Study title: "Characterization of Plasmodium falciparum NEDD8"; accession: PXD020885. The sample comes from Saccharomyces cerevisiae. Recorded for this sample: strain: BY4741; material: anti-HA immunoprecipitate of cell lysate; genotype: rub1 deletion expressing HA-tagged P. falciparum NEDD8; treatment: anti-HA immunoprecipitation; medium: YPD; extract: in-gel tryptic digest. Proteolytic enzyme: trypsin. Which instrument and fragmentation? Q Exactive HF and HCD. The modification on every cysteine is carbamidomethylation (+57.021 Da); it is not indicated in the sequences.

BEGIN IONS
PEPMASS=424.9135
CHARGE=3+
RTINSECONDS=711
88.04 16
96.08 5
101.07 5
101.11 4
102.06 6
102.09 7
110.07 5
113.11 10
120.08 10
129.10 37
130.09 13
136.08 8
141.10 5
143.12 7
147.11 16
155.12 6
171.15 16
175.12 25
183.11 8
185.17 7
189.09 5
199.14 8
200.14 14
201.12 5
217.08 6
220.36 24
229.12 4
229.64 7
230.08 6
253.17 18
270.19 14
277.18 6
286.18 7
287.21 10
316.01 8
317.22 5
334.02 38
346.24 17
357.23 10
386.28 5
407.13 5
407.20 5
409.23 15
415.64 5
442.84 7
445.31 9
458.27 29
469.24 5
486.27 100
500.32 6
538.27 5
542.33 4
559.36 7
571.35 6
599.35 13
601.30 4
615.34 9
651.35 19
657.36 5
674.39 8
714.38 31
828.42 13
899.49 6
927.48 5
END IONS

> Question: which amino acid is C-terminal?
K, that is, lysine.

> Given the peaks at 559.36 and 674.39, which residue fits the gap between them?
That is a gap of 115.03, so it matches aspartate (D) (residue mass 115.03).

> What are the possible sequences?
- SIREIDVAGGKK: confident, 99%

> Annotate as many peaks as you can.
{"88.04": "Imm-D", "101.11": "Imm-K", "102.06": "Imm-E", "129.10": "y1-H2O", "130.09": "y1-NH3", "147.11": "y1", "183.11": "b2-H2O", "201.12": "b2", "357.23": "b3", "458.27": "a4", "469.24": "b4-NH3", "486.27": "b4", "542.33": "y6-NH3", "559.36": "y6", "571.35": "a5", "599.35": "b5", "657.36": "y7-NH3", "674.39": "y7", "714.38": "b6", "899.49": "y9-NH3"}

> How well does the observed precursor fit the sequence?
We calculate m/z 424.9139, so the error is -0.8 ppm.

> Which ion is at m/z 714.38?
m/z 714.38 is due to b6, that is, the first 6 residues (SIREID), charge 1+.